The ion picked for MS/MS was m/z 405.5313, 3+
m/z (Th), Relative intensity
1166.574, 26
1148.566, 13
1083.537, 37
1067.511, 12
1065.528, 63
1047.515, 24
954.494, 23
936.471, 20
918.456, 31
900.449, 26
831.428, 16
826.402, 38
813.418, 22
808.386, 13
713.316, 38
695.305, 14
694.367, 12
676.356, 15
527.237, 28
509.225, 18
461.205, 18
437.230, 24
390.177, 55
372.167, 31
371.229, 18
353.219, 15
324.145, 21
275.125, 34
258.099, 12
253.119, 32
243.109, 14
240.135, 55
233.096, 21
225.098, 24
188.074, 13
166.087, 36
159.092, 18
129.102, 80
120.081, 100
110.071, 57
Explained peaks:
y1 +F	166.09
y2 +S	253.12
y3 +H	390.18
y4 +H	527.24
y5 +W	713.32
y6 +I	826.40
y7 +K	954.49
y8 +E	1083.54
y3-H2O	372.17
y4-H2O	509.23
y5-H2O	695.31
y8-H2O	1065.53
b6-NH3	808.39
a2	233.10
internal HS	225.10
internal HH	275.13
internal WH	324.15
internal EKI-H2O	353.22
internal EKI	371.23
internal IWH	437.23
internal WHH	461.21
immonium H	110.07
immonium F	120.08
immonium W	159.09
Putative IDs: {"MEKIWHHSF": 0.99}
Modified residues: none
Precursor error: +1.5 ppm
Explained intensity: 67%
Bonds covered: 8 of 8
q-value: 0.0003

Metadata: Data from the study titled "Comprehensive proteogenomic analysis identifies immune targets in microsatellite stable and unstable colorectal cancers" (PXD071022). The biological source of the sample is Homo sapiens. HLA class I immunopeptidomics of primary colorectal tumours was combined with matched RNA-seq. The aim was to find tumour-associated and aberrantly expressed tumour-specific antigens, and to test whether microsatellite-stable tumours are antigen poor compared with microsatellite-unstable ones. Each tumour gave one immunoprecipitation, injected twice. The sample: material: primary tumor tissue (large intestine); clinical group: colorectal adenocarcinoma; extract: HLA class I peptides (W6/32 immunoprecipitation). No protease was used to prepare these peptides. Acquisition was done on Orbitrap Ascend.